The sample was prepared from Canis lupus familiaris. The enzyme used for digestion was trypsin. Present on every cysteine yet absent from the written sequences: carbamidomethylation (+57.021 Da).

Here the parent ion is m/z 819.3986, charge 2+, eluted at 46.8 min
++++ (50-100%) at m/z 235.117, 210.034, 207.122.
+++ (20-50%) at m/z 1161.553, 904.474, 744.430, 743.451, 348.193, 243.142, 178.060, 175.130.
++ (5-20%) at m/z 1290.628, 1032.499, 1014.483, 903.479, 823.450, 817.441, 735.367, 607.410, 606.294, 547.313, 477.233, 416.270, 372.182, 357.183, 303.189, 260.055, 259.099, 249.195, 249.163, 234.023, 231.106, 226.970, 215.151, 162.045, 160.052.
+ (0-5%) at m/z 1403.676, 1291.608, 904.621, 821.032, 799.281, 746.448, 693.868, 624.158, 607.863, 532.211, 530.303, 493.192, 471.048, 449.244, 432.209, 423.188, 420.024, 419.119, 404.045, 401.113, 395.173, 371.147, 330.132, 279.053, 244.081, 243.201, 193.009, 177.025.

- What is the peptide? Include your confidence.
  AYLEEECPVMLQR (99%)

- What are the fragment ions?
  y(1) (175.13), y(2) (303.19), y(3) (416.27), y(4) (547.31), y(6) (743.45), y(7) (903.48), y(8) (1032.50), y(9) (1161.55), y(10) (1290.63), y(11) (1403.68), b(2) (235.12), b(3) (348.19), b(4) (477.23), b(5) (606.29), y(4)-NH3 (530.30), y(8)-H2O (1014.48), a(2) (207.12), a(4) (449.24), internal-LEE (372.18)

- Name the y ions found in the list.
  y1, y2, y3, y4, y6, y7, y8, y9, y10 and y11.

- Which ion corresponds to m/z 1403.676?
  m/z 1403.676 is labelled y(11), which refers to the last 11 residues (LEEECPVMLQR), charge 1+.

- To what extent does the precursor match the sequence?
  Error in ppm: +14.5 (calculated m/z 819.3867).

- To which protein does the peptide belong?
  Alpha-2-glycoprotein 1, zinc-binding (AZGP1, A0A8C0Z0R3), residues 180 to 192 (not unique: other genes encoding it, 1).